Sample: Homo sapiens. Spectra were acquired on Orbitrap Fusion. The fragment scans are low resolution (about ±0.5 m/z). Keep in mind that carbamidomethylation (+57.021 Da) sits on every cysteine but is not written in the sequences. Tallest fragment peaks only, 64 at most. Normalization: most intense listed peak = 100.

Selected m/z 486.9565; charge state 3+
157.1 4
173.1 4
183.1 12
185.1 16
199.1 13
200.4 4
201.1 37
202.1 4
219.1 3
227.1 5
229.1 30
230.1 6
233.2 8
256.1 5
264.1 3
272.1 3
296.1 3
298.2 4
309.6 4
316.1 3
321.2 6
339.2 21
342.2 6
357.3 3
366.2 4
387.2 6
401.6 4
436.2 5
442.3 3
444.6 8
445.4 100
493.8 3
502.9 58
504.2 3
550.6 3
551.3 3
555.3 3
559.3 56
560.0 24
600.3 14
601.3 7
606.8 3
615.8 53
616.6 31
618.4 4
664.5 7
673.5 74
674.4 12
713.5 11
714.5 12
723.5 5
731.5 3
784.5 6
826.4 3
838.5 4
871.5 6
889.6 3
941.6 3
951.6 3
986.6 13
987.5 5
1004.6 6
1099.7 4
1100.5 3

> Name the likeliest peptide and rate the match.
IDILDSALLR(+10)PGR(+10) - 99%

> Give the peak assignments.
y1 at 185.1; a2 at 201.1; b2 at 229.1; y3-18 at 321.2; y3 at 339.2; b3 at 342.2; y6(2+) at 366.2; y8(2+) at 445.4; y9(2+) at 502.9; y10(2+) at 559.3; y5-18 or b11-18(2+) at 600.3; y11(2+) at 615.8; y5 at 618.4; y12(2+) at 673.5; y6-17 at 714.5; y6 at 731.5; y8-18 at 871.5; y8 at 889.6; y9-18 at 986.6; y9-18 iso1 at 987.5; y9 at 1004.6; y10-18 at 1099.7; y10-18 iso1 at 1100.5